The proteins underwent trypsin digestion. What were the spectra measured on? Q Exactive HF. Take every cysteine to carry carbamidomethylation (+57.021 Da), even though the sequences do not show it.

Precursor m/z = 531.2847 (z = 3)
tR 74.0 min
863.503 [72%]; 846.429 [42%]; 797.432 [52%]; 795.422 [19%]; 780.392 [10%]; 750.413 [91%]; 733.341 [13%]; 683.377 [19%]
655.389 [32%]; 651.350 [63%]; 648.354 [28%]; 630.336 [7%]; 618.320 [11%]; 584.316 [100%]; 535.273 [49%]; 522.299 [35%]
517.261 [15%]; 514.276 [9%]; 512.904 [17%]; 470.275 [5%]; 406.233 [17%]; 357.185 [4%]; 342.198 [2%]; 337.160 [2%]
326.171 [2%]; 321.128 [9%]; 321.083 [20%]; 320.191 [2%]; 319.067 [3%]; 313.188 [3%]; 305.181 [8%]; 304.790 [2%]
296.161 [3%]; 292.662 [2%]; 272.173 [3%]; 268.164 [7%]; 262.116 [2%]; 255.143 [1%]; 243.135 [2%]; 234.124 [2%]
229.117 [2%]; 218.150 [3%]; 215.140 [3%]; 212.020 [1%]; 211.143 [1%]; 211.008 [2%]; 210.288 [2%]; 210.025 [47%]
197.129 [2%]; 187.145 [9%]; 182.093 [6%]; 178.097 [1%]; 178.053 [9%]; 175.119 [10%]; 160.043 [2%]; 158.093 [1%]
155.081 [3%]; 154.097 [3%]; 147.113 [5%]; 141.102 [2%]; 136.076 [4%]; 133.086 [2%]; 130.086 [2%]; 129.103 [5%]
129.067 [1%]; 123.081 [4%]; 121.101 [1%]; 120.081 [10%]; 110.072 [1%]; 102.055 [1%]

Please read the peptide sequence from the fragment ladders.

The 3+ precursor ion, m/z 531.2847, has neutral mass 1590.832 Da.

y ladder, read from the C-terminal end, beginning with water plus a proton (19.018):
y1 147.113: +128.095 = K
y2 218.150: +71.037 = A
y3 305.181: +87.031 = S
y4 406.233: +101.052 = T
y5 535.273: +129.040 = E
y6 648.354: +113.081 = L/I
y7 795.422: +147.068 = F
Step from the final y ion to the whole peptide (MH+): 796.42 = residues not identified by this step

Reading from the N-terminal end, the b series starts at a proton (1.007):
b 357.185: +356.178 = residues not identified by this step
b 470.275: +113.090 = L/I
b 584.316: +114.041 = N
b 683.377: +99.061 = V
b 797.432: +114.055 = N

Reading, N- to C-terminus: [gap 356.178]LNVNFLETSAK (unresolved stretches are given as masses). Leu and Ile weigh the same, so both are written L.

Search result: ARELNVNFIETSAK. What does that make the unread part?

- ARE: calculated 356.181, observed 356.178
Whole peptide: calculated 1590.837 Da, measured 1590.832.

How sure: almost certain
Assignments: 147.113: y1 | 218.150: y2 | 305.181: y3 | 406.233: y4 | 535.273: y5 | 648.354: y6 | 795.422: y7 | 357.185: b3 | 470.275: b4 | 584.316: b5 | 292.662: b5++ | 683.377: b6 | 342.198: b6++ | 797.432: b7 | 129.103: y1-H2O | 130.086: y1-NH3 | 517.261: y5-H2O | 630.336: y6-H2O | 780.392: b7-NH3 | 655.389: a6 | 102.055: E immonium | 120.081: F immonium